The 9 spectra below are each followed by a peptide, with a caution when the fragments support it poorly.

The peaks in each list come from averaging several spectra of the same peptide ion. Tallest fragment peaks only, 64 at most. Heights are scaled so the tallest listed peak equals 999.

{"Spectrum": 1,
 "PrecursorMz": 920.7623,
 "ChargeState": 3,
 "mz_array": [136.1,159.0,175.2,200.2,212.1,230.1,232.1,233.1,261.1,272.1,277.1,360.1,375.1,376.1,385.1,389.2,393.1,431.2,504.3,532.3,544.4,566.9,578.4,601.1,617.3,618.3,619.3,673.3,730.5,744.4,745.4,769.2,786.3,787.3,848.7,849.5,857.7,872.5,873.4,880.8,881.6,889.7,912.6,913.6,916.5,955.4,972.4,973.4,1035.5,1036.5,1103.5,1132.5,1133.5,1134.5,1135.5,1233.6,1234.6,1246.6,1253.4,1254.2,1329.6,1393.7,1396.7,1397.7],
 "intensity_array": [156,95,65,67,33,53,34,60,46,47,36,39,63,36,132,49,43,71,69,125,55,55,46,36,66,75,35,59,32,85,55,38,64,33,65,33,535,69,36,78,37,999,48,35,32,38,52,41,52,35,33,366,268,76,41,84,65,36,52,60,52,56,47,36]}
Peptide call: NLM(+15.99)ENPAWYTQYTPYQAEIAQGR
ID confidence: 99%
Formula: C123H178N32O39S; Share of listed intensity explained: 42%; Stretches of unproven order: N1-M3, P6-A7, Y9-Q11, P14-Y15
Explained peaks: 136.1 (immonium Y) | 159.0 (immonium W) | 175.2 (y1) | 200.2 (a2) | 232.1 (y2) | 360.1 (y3) | 375.1 (b3) | 431.2 (y4) | 504.3 (b4) | 544.4 (y5) | 566.9 (y10++) | 617.3 (y11++) | 618.3 (b5) | 619.3 (b5 isotope) | 673.3 (y6) | 744.4 (y7) | 786.3 (b7) | 787.3 (b7 isotope) | 872.5 (y8) | 873.4 (y8 isotope) | 955.4 (b8-NH3) | 972.4 (b8) | 973.4 (b8 isotope) | 1132.5 (y10) | 1133.5 (y10 isotope) | 1233.6 (y11) | 1234.6 (y11 isotope) | 1396.7 (y12) | 1397.7 (y12 isotope)

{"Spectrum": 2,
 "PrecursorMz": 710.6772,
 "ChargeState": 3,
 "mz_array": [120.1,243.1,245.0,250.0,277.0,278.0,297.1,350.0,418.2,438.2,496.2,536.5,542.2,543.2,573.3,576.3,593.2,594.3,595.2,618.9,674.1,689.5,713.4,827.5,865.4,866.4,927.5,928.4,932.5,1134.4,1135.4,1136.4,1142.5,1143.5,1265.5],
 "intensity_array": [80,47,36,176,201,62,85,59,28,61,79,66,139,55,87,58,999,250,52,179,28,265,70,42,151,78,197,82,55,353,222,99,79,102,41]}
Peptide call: LYM(+15.99)DSLKEPGDSGKPYSAR
ID confidence: 90%
Formula: C92H144N24O32S; Share of listed intensity explained: 61%; Stretches of unproven order: L1-Y2, M3-E8, P9-D11, S12-K14, Y16-R19
Explained peaks: 277.0 (b2) | 297.1 (y5++) | 496.2 (y4) | 593.2 (y5) | 594.3 (y5 isotope) | 618.9 (y17+++) | 865.4 (y8) | 866.4 (y8 isotope) | 927.5 (y17++) | 1134.4 (y11) | 1135.4 (y11 isotope) | 1265.5 (b11)

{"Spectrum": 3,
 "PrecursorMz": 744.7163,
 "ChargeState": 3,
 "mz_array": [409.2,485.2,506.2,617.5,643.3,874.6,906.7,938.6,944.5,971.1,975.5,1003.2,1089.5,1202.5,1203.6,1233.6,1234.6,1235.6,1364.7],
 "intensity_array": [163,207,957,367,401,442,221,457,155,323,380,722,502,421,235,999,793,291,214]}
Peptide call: NLEQVVSM(+15.99)ILNGFQHPHPR
ID confidence: 99%
Formula: C98H154N30O28S; Share of listed intensity explained: 59%; Stretches of unproven order: N1-L2, V5-I9, G12-Q14, H17-R19
Explained peaks: 409.2 (y3) | 485.2 (b4) | 506.2 (y4) | 643.3 (y5) | 874.6 (y15++) | 938.6 (y16++) | 975.5 (y8) | 1003.2 (y17++) | 1089.5 (y9) | 1202.5 (y10) | 1203.6 (y10 isotope)

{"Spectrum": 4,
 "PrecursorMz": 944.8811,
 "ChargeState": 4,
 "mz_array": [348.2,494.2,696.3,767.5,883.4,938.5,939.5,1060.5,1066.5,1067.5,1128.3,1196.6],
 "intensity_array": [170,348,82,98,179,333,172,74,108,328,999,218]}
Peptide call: M(+15.99)EANYQM(+15.99)PPNNAEPEGPEEGEAYEEGDYQYHR
ID confidence: 60%
Explained peaks: 348.2 (b3) | 883.4 (b7-NH3) | 938.5 (y7) | 939.5 (y7 isotope) | 1066.5 (a9) | 1067.5 (y8) | 1128.3 (y19++) | 1196.6 (y9)

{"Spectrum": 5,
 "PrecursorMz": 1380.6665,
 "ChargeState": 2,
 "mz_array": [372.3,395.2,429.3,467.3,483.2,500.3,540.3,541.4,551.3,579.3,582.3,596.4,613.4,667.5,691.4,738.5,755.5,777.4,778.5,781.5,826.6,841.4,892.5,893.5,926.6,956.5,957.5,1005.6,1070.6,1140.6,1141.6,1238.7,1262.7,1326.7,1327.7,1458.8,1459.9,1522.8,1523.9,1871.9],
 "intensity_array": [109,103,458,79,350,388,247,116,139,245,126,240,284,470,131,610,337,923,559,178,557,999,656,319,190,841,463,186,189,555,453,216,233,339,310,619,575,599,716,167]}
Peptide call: NNEAALAAAVANQPVSVAIN(+0.98)GEDM(+15.99)AFR
ID confidence: 90%
Formula: C116H186N34O42S; Share of listed intensity explained: 58%; Stretches of unproven order: N1-A4, V10-Q13, P14-V15, S16-V17, A18-I19, G21-D23, M24-R27
Explained peaks: 429.3 (b4) | 483.2 (b5-NH3) | 500.3 (b5) | 540.3 (y4) | 541.4 (y4 isotope) | 596.4 (b6-NH3) | 613.4 (b6) | 667.5 (b7-NH3) | 738.5 (b8-NH3) | 755.5 (b8) | 826.6 (b9) | 841.4 (y7) | 956.5 (y8) | 957.5 (y8 isotope) | 1140.6 (y10) | 1141.6 (y10 isotope) | 1238.7 (b13) | 1326.7 (y12) | 1327.7 (y12 isotope) | 1522.8 (y14)

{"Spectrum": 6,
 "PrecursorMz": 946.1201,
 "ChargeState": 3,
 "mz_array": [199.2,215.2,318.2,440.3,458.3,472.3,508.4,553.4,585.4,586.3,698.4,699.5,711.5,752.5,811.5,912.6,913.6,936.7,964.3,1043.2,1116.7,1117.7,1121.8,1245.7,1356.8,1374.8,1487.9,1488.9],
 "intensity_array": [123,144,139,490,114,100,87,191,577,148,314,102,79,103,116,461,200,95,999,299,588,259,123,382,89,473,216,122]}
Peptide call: LGTMGEYGTPNIDIEEGFITITHN(+0.98)GR
ID confidence: 90%
Formula: C123H190N32O43S; Share of listed intensity explained: 77%; Stretches of unproven order: L1-Y7, G8-T9, P10-D13, G17-F18, I19-T20, T22-R26
Explained peaks: 215.2 (y2-NH3) | 585.4 (y5) | 586.3 (y5 isotope) | 698.4 (y6) | 699.5 (y6 isotope) | 752.5 (b7) | 912.6 (y8) | 913.6 (y8 isotope) | 964.3 (y17++) | 1043.2 (y19++) | 1116.7 (y10) | 1117.7 (y10 isotope) | 1245.7 (y11) | 1356.8 (y12-H2O) | 1374.8 (y12) | 1487.9 (y13) | 1488.9 (y13 isotope)

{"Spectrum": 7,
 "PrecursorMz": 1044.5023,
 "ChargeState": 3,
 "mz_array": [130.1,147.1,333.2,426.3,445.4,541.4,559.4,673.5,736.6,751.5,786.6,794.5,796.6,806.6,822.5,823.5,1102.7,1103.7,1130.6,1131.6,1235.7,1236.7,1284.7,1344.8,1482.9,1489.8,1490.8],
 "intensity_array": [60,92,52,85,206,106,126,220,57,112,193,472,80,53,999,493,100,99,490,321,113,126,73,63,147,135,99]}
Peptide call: RAGPSAPGGAPPNPFDFSTM(+15.99)M(+15.99)NLLNDPSIK
ID confidence: 90%
Formula: C136H211N37O44S2; Share of listed intensity explained: 82%; Stretches of unproven order: R1-G9, P11-N13, P14-D16, F17-L23, P27-I29
Explained peaks: 130.1 (y1-NH3) | 147.1 (y1) | 426.3 (y4-H2O) | 541.4 (y5-H2O) | 559.4 (y5) | 673.5 (y6) | 736.6 (b16-H2O++) | 751.5 (b9) | 786.6 (y7) | 794.5 (a10) | 822.5 (b10) | 823.5 (b10 isotope) | 1102.7 (a13) | 1130.6 (b13) | 1131.6 (b13 isotope) | 1344.8 (b26++) | 1489.8 (b16) | 1490.8 (b16 isotope)

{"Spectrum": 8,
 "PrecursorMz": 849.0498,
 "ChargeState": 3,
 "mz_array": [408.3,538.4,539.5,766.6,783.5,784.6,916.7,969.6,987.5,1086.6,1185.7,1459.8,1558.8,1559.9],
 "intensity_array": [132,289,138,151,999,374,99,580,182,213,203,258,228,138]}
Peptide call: N(+0.98)GETYNGHLVNC(+57.02)DTWMNIHLR
ID confidence: 50%
Could also be: NGETYN(+0.98)GHLVNC(+57.02)DTWMNIHLR 35%
Too few site-determining ions to place the modification firmly.
Explained peaks (first sequence): 408.3 (y3-NH3) | 538.4 (y4) | 539.5 (y4 isotope) | 766.6 (y6-NH3) | 783.5 (y6) | 784.6 (y6 isotope) | 969.6 (y7) | 987.5 (b9) | 1086.6 (b10) | 1185.7 (y9) | 1459.8 (y11) | 1558.8 (y12) | 1559.9 (y12 isotope)

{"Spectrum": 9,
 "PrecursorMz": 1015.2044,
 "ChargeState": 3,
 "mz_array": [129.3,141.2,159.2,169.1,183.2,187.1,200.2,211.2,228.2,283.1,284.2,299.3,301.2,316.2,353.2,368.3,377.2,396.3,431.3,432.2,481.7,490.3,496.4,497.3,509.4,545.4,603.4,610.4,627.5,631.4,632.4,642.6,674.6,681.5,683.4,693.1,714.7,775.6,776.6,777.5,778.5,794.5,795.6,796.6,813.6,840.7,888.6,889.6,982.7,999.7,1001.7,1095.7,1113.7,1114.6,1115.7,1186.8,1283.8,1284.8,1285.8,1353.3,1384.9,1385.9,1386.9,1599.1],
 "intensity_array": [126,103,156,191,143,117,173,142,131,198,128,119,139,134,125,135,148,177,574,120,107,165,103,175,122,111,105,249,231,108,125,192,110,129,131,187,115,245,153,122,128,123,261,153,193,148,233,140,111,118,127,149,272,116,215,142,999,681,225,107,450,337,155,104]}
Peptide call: QVAASGISVW(+15.99)N(+0.98)PAFDVTPANLITAIITEK
ID confidence: 95%
Formula: C138H219N33O44; Share of listed intensity explained: 62%; Stretches of unproven order: Q1-V2, A4-I7, S8-V9, W10-F14, D15-V16, T27-K29
Explained peaks: 129.3 (y1-H2O) | 200.2 (a2) | 211.2 (b2-NH3) | 228.2 (b2) | 299.3 (b3) | 353.2 (b4-NH3) | 377.2 (y3) | 490.3 (y4) | 496.4 (b6-H2O) | 497.3 (b6-NH3) | 603.4 (y5) | 610.4 (b7-NH3) | 627.5 (b7) | 642.6 (y12++) | 674.6 (y6) | 693.1 (y13++) | 714.7 (b14-H2O++ or b8) | 775.6 (y7) | 776.6 (y7 isotope) | 795.6 (b9-H2O) | 796.6 (b9-H2O isotope) | 813.6 (b9) | 888.6 (y8) | 889.6 (y8 isotope) | 1001.7 (y9) | 1113.7 (b11-NH3) | 1114.6 (b11-NH3 isotope) | 1115.7 (y10) | 1186.8 (y11) | 1283.8 (y12) | 1284.8 (y12 isotope) | 1384.9 (y13) | 1385.9 (y13 isotope) | 1599.1 (y15)

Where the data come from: The biological source of the sample is Zea mays. Spectra were acquired by HCD fragmentation. MS2 resolution: low (0.5 m/z tolerance).